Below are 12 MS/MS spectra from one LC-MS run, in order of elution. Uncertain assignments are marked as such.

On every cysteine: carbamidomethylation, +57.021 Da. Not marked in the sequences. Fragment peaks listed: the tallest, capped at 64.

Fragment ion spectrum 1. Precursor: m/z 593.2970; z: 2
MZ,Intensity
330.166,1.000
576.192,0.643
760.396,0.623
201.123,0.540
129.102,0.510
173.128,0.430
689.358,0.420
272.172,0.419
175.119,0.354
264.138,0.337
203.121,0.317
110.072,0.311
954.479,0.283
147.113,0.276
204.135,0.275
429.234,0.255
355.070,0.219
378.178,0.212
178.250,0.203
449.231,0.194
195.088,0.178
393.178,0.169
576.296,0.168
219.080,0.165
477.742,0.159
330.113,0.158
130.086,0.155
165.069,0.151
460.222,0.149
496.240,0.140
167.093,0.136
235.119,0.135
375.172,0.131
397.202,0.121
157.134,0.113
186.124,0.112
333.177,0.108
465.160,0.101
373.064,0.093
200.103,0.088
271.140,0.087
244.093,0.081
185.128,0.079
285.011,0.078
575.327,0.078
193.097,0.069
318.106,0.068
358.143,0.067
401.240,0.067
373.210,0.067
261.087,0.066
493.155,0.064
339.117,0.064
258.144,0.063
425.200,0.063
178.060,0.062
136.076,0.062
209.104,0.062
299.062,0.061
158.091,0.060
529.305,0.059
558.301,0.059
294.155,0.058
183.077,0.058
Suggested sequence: MVGHAGQEISR isolated at M+1
Chance of being right: 99%
Mods: none | Chemical formula: C48H81N17O16S | Neutral mass: 1184.579 Da (M+1 peak) | Order not fixed by the main ion series: M1-V2, G6-S10
Ion assignments:
int. EIS	330.17
y7	760.40
y6	689.36
y1	175.12
a2	203.12
immonium H	110.07
y9	954.48
y8++	449.23
y9++	477.74
a4	397.20
b4	425.20
y1-NH3	158.09
int. VGH	294.16

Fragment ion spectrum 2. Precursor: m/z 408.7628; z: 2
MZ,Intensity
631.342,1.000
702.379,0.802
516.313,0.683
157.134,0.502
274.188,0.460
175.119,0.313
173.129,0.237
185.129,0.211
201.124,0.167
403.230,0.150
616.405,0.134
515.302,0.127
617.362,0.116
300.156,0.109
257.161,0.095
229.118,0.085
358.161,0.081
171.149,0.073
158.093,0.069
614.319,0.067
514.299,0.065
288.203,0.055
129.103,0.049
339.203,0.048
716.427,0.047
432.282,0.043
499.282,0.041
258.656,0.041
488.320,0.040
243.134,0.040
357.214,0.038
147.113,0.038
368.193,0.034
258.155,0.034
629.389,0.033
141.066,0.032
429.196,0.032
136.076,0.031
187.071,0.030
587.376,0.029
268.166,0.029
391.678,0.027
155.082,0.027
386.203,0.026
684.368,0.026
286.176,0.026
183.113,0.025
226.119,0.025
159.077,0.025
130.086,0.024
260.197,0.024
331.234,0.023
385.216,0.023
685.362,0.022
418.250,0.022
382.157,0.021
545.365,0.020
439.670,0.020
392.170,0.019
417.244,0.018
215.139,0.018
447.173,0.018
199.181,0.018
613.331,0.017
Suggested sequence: TVAITALK
Chance of being right: 90%
Mods: none | Chemical formula: C37H69N9O11 | Neutral mass: 815.511 Da | Termini: one end was not made by the enzyme | Order not fixed by the main ion series: T1-V2
Ion assignments:
a2	173.13
b2	201.12
y6	616.41
y1-H2O	129.10
y4	432.28
y1	147.11
b2-H2O	183.11
y1-NH3	130.09
y2	260.20
y3	331.23
y5	545.37

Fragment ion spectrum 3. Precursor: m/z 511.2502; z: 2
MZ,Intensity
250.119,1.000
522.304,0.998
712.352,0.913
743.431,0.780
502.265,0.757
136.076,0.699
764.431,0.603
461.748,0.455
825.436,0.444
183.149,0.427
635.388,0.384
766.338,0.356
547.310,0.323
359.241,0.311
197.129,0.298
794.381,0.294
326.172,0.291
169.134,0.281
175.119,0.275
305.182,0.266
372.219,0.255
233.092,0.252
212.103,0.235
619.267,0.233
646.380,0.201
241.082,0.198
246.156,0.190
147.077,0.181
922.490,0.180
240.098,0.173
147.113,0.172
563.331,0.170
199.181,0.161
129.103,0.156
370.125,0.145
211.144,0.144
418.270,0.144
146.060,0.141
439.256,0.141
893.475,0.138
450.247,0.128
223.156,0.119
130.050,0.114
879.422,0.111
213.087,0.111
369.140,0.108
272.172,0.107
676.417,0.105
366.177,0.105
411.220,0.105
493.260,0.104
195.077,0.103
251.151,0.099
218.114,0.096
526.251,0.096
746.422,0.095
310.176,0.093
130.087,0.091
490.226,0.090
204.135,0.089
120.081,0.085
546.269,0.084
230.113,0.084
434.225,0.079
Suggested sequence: AALFEEEGR
Chance of being right: 90%
Mods: none | Chemical formula: C44H68N12O16 | Neutral mass: 1020.486 Da | Termini: one end was not made by the enzyme | Order not fixed by the main ion series: E6-G8
Ion assignments:
y6	766.34
y1	175.12
y5	619.27
y7	879.42
y4	490.23
immonium F	120.08

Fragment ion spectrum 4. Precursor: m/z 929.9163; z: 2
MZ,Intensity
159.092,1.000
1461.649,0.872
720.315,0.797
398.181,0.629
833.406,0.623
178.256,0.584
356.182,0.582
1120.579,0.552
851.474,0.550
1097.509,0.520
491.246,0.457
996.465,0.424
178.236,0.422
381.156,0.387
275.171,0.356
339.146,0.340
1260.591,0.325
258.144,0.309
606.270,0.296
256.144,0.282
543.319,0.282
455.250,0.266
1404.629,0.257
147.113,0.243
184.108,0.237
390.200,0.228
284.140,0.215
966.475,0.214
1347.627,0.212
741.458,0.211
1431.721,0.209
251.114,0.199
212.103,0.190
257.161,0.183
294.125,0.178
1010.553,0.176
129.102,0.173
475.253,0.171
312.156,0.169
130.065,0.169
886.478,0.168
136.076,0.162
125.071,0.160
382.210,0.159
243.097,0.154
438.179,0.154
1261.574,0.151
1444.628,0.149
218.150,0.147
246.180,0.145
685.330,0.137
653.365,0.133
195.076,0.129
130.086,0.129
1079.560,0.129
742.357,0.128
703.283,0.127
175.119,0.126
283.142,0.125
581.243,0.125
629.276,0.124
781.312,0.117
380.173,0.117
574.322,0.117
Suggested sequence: NPWGGSYTYINDTN(deam)QK
Chance of being right: 99%
Mods: deamidation on N14 | Chemical formula: C82H115N21O29 | Neutral mass: 1857.818 Da | Order not fixed by the main ion series: N1-P2, G5-Y7
Ion assignments:
immonium W	159.09
y13	1461.65
y6	720.32
b3	398.18
y7	833.41
y9	1097.51
y4	491.25
y8	996.47
b3-NH3	381.16
y2	275.17
y2-NH3	258.14
y5	606.27
int. PW-CO	256.14
y12	1404.63
y1	147.11
a2	184.11
y3	390.20
int. PW	284.14
b2	212.10
y2-H2O	257.16
y1-H2O	129.10
immonium Y	136.08
b4-NH3	438.18
y13-NH3	1444.63
b2-NH3	195.08
y1-NH3	130.09
y6-NH3	703.28
b6-H2O	581.24
b3-H2O	380.17

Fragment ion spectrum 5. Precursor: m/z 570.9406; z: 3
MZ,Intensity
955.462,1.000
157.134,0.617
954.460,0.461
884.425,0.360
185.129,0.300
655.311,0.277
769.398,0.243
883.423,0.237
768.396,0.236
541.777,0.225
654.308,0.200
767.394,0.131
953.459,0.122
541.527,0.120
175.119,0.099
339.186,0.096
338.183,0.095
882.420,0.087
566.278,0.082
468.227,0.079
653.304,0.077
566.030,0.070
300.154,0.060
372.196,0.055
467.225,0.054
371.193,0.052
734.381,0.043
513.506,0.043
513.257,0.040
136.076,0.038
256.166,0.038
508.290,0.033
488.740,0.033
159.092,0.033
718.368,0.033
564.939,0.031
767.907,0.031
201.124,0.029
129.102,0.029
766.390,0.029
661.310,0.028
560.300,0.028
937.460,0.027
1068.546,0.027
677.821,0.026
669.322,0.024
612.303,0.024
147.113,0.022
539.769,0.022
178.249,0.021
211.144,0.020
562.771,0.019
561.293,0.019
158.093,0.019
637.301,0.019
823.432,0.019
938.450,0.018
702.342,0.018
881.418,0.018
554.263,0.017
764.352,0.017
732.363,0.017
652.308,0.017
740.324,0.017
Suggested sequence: unassigned
Neutral mass: 1709.800 Da

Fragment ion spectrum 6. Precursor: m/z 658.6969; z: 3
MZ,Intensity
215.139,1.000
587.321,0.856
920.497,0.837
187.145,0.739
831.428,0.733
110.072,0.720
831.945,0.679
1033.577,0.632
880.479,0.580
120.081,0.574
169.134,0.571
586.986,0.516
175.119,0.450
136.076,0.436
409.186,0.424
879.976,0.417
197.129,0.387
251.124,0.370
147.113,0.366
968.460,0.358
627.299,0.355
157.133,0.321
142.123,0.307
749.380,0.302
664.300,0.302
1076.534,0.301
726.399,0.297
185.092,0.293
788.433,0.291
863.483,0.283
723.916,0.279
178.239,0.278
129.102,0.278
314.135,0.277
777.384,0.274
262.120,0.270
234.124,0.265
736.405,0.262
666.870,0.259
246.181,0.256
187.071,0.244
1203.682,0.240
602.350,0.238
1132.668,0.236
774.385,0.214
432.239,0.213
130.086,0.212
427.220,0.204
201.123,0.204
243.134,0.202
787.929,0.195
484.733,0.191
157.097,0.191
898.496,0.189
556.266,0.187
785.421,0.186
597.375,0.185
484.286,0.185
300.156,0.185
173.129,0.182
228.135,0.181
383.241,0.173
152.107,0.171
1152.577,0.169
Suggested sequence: LTPSELEAVLGHELTHVK isolated at M+1
Chance of being right: 99%
Mods: none | Chemical formula: C88H145N23O28 | Neutral mass: 1973.069 Da (M+1 peak) | Order not fixed by the main ion series: L1-T2, P3-S4, E5-L6, H12-E13
Ion assignments:
b2	215.14
y16+++ iso1	587.32
y8	920.50
a2	187.15
immonium H	110.07
y9	1033.58
y16++ iso1	880.48
y16+++	586.99
y16++	879.98
b2-H2O	197.13
y1	147.11
int. PSELEA	627.30
y14++ iso1	788.43
y7	863.48
y1-H2O	129.10
int. PSE	314.14
b14-H2O++	736.41
y12++	666.87
y2	246.18
y11	1203.68
y11++	602.35
y10	1132.67
y7++	432.24
y1-NH3	130.09
int. PSEL	427.22
y14++	787.93
int. PSELE	556.27
y5	597.38
y4	484.29
int. EAV	300.16
y3	383.24

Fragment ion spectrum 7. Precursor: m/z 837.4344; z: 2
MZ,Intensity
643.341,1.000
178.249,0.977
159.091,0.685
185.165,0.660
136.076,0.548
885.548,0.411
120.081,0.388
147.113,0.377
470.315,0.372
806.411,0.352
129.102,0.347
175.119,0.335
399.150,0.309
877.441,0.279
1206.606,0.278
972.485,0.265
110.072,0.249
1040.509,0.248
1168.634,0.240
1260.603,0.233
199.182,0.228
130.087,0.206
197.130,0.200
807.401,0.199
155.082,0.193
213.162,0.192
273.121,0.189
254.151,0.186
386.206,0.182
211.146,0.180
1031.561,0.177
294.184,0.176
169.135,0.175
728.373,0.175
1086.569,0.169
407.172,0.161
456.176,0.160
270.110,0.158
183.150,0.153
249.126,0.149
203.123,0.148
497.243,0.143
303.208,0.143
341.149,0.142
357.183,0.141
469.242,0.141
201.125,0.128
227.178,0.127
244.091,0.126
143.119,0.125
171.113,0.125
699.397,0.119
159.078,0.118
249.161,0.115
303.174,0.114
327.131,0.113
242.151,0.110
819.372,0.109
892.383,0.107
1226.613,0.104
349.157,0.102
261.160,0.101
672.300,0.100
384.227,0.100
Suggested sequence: LLWGYYAYPGADGVK isolated at M+1
Chance of being right: 90%
Mods: none | Chemical formula: C82H113N17O21 | Neutral mass: 1672.854 Da (M+1 peak) | Order not fixed by the main ion series: G4-Y5, P9-D12, G13-V14
Ion assignments:
y7	643.34
immonium W	159.09
immonium Y	136.08
y1	147.11
y8	806.41
y1-H2O	129.10
y9	877.44
y10	1040.51
y12	1260.60
a2	199.18
y1-NH3	130.09
int. WGY	407.17
y3	303.21
int. PGAD	341.15
b2	227.18

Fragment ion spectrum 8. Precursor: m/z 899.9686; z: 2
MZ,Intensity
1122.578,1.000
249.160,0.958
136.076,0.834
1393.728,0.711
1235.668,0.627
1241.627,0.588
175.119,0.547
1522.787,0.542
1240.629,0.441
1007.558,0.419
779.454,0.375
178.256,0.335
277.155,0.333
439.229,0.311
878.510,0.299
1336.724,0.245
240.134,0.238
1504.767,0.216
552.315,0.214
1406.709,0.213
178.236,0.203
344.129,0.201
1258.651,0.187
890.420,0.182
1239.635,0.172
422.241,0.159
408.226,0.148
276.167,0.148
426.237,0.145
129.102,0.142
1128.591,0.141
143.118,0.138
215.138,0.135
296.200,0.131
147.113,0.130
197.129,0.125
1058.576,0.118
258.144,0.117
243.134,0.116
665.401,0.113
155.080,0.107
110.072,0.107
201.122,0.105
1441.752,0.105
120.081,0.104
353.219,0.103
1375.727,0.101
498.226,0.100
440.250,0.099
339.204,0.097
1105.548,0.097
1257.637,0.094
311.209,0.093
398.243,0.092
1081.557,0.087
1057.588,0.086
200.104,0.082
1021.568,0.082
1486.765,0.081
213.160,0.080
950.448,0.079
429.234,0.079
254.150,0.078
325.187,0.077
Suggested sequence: YLEGTLDEVNLIYTR
Chance of being right: 99%
Mods: none | Chemical formula: C81H127N19O27 | Neutral mass: 1797.923 Da | Termini: one end was not made by the enzyme | Order not fixed by the main ion series: Y1-L2
Ion assignments:
y9	1122.58
a2	249.16
immonium Y	136.08
y12	1393.73
y10	1235.67
y1	175.12
y13	1522.79
y8	1007.56
y6	779.45
b2	277.16
y3	439.23
y7	878.51
y11	1336.72
y13-H2O	1504.77
y4	552.32
y2	276.17
int. TL	215.14
int. TL-H2O	197.13
int. LE	243.13
y5	665.40
y12-H2O	1375.73
y9-NH3	1105.55

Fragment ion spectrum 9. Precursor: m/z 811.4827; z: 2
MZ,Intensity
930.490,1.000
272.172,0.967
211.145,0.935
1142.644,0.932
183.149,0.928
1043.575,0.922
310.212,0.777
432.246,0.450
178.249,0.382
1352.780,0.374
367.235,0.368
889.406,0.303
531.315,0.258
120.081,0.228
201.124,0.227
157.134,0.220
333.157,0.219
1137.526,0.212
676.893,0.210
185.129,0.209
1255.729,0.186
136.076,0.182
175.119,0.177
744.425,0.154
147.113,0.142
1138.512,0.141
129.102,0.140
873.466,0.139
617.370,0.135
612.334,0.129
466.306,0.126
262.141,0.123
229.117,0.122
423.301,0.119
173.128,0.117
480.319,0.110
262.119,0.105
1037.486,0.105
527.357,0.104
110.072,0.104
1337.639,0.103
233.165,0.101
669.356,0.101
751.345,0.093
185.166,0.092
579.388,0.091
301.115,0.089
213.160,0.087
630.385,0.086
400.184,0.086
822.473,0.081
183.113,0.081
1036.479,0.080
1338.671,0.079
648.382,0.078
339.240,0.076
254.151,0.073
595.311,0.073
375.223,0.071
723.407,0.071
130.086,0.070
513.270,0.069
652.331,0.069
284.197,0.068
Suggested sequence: VGIPIVIGENVVGIDK
Chance of being right: 99%
Mods: none | Chemical formula: C74H128N18O22 | Neutral mass: 1620.951 Da | Termini: one end was not made by the enzyme | Order not fixed by the main ion series: V1-I3
Ion assignments:
y9	930.49
y11	1142.64
y10	1043.58
int. PIV	310.21
y4	432.25
y13	1352.78
b4	367.24
y5	531.32
y13++	676.89
y12	1255.73
y7	744.43
y1	147.11
a2	129.10
y8	873.47
y2	262.14
b5	480.32
b6	579.39
int. GEN	301.12
y6	630.39
int. GENV	400.18
a4	339.24
y3	375.22
y1-NH3	130.09

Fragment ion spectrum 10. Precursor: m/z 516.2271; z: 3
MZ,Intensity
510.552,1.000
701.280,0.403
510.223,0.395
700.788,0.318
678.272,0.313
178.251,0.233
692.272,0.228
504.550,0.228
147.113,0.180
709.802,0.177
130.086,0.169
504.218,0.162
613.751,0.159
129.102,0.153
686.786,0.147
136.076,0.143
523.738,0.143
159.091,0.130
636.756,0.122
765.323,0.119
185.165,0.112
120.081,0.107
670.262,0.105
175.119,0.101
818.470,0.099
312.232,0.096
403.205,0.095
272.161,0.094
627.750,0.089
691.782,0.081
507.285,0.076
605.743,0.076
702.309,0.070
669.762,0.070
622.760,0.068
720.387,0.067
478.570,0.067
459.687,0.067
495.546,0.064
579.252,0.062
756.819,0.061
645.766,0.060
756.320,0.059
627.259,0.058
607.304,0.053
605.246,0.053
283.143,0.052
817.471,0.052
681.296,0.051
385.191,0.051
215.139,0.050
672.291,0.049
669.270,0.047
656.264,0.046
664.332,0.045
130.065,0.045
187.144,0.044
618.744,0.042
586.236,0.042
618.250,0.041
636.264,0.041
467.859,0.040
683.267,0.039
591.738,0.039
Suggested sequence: no peptide assigned
Neutral mass: 1545.659 Da

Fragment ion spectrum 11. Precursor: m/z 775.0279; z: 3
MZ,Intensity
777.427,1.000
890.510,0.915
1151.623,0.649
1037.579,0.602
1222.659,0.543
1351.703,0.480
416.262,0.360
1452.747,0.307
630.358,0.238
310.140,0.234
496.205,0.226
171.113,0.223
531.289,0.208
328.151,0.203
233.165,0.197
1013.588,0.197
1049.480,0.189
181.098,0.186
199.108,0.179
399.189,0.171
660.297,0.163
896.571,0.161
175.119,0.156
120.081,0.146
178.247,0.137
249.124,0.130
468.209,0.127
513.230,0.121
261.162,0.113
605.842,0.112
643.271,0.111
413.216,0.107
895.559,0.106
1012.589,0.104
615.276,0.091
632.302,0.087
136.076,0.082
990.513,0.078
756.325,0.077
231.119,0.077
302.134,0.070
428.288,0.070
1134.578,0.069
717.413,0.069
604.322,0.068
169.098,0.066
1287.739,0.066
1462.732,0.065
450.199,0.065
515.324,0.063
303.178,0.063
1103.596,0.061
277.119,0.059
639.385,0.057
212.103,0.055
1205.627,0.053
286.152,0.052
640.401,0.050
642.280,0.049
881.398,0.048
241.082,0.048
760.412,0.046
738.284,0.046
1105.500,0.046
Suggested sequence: FVSGDPGAGWAEVPAMAFENNR isolated at M+1
Chance of being right: 55%
Neutral mass: 2322.062 Da (M+1 peak)
Ion assignments:
y9	1049.48
b7	660.30
y1	175.12
immonium F	120.08
y8-NH3++	468.21
a7	632.30
b7-H2O	642.28
y7	881.40

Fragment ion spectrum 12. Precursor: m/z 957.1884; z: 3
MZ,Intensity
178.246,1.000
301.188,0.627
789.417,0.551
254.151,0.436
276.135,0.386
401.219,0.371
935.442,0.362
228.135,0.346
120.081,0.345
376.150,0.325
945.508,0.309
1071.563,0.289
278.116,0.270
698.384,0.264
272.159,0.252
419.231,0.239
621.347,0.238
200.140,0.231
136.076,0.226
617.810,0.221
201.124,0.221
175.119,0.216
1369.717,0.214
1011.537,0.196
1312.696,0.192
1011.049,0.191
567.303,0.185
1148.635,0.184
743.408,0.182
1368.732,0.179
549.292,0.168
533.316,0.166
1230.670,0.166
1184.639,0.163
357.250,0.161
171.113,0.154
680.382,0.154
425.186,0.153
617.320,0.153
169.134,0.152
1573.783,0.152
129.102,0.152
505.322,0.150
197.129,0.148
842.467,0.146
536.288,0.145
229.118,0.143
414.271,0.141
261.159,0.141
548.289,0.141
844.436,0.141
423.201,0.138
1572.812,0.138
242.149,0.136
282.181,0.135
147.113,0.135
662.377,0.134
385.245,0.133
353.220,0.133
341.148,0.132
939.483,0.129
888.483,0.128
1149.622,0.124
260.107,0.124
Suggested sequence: NIGVRPTFADLGATVADLLGVPYDLPGK
Chance of being right: 90%
Mods: none | Chemical formula: C131H209N33O39 | Neutral mass: 2868.543 Da | Termini: one end was not made by the enzyme | Order not fixed by the main ion series: N1-I2, G3-D10, G12-A13, T14-L19, P22-D24, P26-G27
Ion assignments:
y3	301.19
y7	789.42
int. GVP	254.15
b2	228.14
immonium F	120.08
int. PYD	376.15
y9	945.51
b10	1071.56
b14-H2O++	698.38
int. ATV	272.16
a2	200.14
immonium Y	136.08
b13	1312.70
b11	1184.64
y1-H2O	129.10
b10++	536.29
y4	414.27
int. LGA	242.15
y1	147.11
y8	888.48

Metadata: Organism of origin: Moorella thermoacetica ATCC 39073. Proteins extracted with 1% SDS and 8 M urea, sonicated, trypsin digested, C18 spin column cleanup; EASY-nano-LC 1200 coupled to Orbitrap Fusion Lumos, DDA, label-free. For digestion, trypsin was used. Measured on Orbitrap Fusion Lumos (HCD).